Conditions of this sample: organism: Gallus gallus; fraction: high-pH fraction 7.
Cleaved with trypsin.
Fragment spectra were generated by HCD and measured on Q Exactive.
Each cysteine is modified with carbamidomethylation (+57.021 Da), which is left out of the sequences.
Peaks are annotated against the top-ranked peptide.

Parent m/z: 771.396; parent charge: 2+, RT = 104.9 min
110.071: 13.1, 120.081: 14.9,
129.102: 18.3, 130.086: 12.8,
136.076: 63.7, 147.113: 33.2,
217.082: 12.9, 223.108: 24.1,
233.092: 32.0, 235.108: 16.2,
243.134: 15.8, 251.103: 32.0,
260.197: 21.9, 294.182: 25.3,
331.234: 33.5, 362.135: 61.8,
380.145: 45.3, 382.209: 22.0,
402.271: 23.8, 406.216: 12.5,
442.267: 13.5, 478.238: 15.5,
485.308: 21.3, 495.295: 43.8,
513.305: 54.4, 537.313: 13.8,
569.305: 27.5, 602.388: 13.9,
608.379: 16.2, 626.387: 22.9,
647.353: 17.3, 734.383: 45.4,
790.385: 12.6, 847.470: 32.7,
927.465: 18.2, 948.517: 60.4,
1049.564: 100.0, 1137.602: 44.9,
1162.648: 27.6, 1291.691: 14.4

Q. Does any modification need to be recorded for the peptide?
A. No.

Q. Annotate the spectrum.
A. 147.11 is y1+, 260.20 is y2+, 647.35 is y5+, 734.38 is y6+, 847.47 is y7+, 948.52 is y8+, 1049.56 is y9+, 1162.65 is y10+, 1291.69 is y11+, 251.10 is b2+, 380.15 is b3+, 129.10 is y1-H2O+, 130.09 is y1-NH3+, 233.09 is b2-H2O+, 362.14 is b3-H2O+, 223.11 is a2+, 217.08 is int(SE), 243.13 is int(EL), 110.07 is imm H, 136.08 is imm Y

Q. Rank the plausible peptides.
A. YSELTTLSSHYIK
Match confidence: 0.99

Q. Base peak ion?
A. Identity of m/z 1049.564: y9+ - the last 9 residues (TTLSSHYIK), charge 1+.